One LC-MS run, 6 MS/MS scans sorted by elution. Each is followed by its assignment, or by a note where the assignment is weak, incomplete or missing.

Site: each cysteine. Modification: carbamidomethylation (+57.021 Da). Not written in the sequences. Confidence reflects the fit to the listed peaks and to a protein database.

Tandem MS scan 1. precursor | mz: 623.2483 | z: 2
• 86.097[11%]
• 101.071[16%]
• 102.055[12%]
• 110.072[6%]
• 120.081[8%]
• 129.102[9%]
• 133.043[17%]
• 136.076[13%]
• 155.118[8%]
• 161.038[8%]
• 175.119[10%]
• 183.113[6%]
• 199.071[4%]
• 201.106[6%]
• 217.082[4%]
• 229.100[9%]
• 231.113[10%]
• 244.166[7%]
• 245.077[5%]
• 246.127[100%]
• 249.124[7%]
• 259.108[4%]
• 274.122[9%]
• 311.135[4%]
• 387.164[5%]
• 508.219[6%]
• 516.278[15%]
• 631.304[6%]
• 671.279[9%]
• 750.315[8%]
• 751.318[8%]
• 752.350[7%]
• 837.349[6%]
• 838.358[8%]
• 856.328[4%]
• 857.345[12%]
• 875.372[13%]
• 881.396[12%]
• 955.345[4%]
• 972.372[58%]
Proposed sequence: CIN[+0.9840]GEYMSDR
Posterior probability: 99%
Theoretical neutral mass: 1244.4802 Da; Observed mass: 1244.482 Da
Fragment assignments: y1 at 175.119, y4 at 508.219, y5 at 671.279, y7 at 857.345, y8 at 972.372, b2 at 274.122, y8-17 at 955.345, a1 at 133.043, a2 at 246.127, Imm-L/I at 86.097, Imm-E at 102.055, Imm-Y at 136.076

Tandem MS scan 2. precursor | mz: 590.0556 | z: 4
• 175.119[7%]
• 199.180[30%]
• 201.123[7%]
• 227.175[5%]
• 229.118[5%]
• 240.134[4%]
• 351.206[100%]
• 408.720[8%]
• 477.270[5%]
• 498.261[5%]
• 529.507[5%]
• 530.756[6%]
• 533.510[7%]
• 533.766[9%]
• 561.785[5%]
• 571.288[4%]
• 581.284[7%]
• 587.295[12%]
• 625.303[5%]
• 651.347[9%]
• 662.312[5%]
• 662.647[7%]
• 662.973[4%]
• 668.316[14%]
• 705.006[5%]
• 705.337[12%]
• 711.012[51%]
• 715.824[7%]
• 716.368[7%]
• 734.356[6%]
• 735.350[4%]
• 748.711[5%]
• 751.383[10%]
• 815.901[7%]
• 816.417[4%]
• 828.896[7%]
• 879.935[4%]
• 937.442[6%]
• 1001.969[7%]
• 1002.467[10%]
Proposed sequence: LIKEDQEAEKLEDDIRQER
Posterior probability: 99%
Theoretical neutral mass: 2356.1870 Da; Observed mass: 2356.193 Da
Fragment assignments: y1 at 175.119, y5^2 at 351.206, y6^2 at 408.720, y8^2 at 530.756, y9^2 at 587.295, y10^2 at 651.347, y12^2 at 751.383, y13^2 at 815.901, y14^2 at 879.935, y15^2 at 937.442, y15^3 at 625.303, y16^2 at 1001.969, y16^3 at 668.316, y17^3 at 711.012, y17^4 at 533.510, y18^3 at 748.711, y18^4 at 561.785, b2 at 227.175, b14^2 at 828.896, y4-17 at 571.288, a2 at 199.180, internal DI-28 at 201.123, internal DI at 229.118, y17^4 M+1 at 533.766, y16^2 M+1 at 1002.467

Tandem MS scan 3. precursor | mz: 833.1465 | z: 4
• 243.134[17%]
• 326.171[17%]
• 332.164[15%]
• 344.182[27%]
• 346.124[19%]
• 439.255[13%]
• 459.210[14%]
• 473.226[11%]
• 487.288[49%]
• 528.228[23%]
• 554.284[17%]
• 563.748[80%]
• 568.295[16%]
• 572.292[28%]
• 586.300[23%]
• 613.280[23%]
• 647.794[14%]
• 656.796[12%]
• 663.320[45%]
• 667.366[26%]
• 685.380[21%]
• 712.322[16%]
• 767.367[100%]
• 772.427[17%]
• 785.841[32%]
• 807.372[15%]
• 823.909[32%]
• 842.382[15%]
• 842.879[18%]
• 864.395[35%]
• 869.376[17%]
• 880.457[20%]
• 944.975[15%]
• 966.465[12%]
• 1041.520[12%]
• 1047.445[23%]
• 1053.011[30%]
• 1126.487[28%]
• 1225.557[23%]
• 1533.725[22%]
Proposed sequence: LGHCHTYWAVSEELLPNSGHGPDGEVPKDK
Posterior probability: 90%
Theoretical neutral mass: 3328.5571 Da; Observed mass: 3328.557 Da
Fragment assignments: y4 at 487.288, y7 at 772.427, y10 at 1041.520, y15 at 1533.725, y15^2 at 767.367, y16^2 at 823.909, y17^2 at 880.457, y18^2 at 944.975, y20^2 at 1053.011, b7 at 869.376, b8^2 at 528.228, b9 at 1126.487, b9^2 at 563.748, b10 at 1225.557, b10^2 at 613.280, b11^2 at 656.796, b13^2 at 785.841, b14^2 at 842.382, b11-18^2 at 647.794, internal EL at 243.134, internal EVP at 326.171, internal SEE at 346.124, internal SEEL at 459.210, b14^2 M+1 at 842.879

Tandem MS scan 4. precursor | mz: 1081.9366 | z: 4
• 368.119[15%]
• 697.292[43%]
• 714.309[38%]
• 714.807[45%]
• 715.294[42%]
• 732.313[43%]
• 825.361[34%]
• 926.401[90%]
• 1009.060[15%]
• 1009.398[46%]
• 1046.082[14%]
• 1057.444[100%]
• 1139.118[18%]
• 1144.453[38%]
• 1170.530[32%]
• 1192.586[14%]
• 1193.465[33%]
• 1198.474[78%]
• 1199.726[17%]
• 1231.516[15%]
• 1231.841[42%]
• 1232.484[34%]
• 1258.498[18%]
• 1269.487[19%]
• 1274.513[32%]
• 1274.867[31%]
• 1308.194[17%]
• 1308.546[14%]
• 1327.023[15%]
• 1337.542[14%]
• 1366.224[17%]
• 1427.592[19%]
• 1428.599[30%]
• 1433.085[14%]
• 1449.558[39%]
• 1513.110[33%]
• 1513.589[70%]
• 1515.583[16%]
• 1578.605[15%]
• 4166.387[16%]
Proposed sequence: DNSSTQVYNYQPCDHPDRPCDSTCPCIMTQNFCEK
Posterior probability: 90%
Theoretical neutral mass: 4323.7119 Da; Observed mass: 4323.717 Da
Fragment assignments: y5 at 697.292, y6 at 825.361, y7 at 926.401, y8 at 1057.444, y9 at 1170.530, y11 at 1427.592, y11^2 at 714.309, y20^2 at 1258.498, y21^2 at 1327.023, y24^2 at 1513.110, y24^3 at 1009.060, y28^3 at 1198.474, y29^3 at 1231.516, b7 at 732.313, b24^2 at 1449.558, b7-17 at 715.294, y11^2 M+1 at 714.807, y24^3 M+1 at 1009.398, y29^3 M+1 at 1231.841, y11 M+1 at 1428.599

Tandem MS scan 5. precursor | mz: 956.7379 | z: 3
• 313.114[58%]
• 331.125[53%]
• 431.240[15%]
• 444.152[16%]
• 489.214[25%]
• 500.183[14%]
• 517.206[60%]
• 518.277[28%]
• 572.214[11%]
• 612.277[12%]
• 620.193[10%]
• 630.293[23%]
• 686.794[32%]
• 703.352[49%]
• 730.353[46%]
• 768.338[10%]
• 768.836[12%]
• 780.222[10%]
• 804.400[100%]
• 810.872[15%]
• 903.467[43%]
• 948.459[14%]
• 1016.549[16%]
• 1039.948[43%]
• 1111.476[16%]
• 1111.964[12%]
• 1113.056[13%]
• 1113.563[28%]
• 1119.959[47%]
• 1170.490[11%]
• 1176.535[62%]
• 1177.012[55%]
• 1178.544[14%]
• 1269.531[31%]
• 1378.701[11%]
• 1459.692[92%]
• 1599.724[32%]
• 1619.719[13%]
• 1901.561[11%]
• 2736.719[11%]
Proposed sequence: N[+0.9840]SQWICSNEECPGECLVTGQSHFK
Posterior probability: 80%
Other possibilities: NSQ[+0.9840]WICSNEECPGECLVTGQSHFK (prob. 20%)
Same sequence; the site is what is uncertain.
Observed mass: 2867.192 Da
Fragment assignments, assuming the first: y3 at 431.240, y4 at 518.277, y6 at 703.352, y7 at 804.400, y8 at 903.467, y9 at 1016.549, y13 at 1459.692, y13^2 at 730.353, y14 at 1619.719, y18^2 at 1039.948, y19^2 at 1119.959, y21^2 at 1269.531, b3 at 331.125, b4 at 517.206, b5 at 630.293, b3-18 at 313.114, b4-17 at 500.183, b5-18 at 612.277, internal ECPG at 444.152

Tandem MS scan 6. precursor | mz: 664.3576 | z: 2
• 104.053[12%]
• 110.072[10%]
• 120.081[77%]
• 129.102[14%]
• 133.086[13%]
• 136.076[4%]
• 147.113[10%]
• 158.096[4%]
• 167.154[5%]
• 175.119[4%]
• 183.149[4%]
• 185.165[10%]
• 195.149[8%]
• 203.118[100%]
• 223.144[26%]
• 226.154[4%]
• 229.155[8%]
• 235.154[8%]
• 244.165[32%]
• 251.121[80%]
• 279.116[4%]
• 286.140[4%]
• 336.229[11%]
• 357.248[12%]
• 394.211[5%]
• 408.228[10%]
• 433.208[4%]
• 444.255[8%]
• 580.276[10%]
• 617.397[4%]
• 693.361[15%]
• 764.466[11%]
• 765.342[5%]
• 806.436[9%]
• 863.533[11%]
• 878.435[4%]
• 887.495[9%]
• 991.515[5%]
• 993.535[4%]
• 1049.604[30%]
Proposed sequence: FMN[+0.9840]AVFFLLPK
Posterior probability: 99%
Theoretical neutral mass: 1326.7046 Da; Observed mass: 1326.701 Da
Fragment assignments: y1 at 147.113, y2 at 244.165, y3 at 357.248, y5 at 617.397, y6 at 764.466, y7 at 863.533, y9 at 1049.604, b2 at 279.116, y1-18 at 129.102, y2-18 at 226.154, a2 at 251.121, internal N[+0.9840]AV at 286.140, internal VFF at 394.211, internal FFL at 408.228, internal N[+0.9840]AVF at 433.208, Imm-M at 104.053, Imm-F at 120.081

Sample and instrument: Taxon: Homo sapiens. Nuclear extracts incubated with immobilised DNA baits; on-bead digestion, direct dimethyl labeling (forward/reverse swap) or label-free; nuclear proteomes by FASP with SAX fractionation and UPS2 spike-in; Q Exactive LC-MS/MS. Conditions of this sample: material: peripheral blood mononuclear cell nuclear extract; treatment: none (nuclear proteome); extract: nuclear extract, FASP digest; method: label-free, SAX fractionation; fraction: SAX pH 4. Digestion protease: trypsin. Fragmentation: HCD.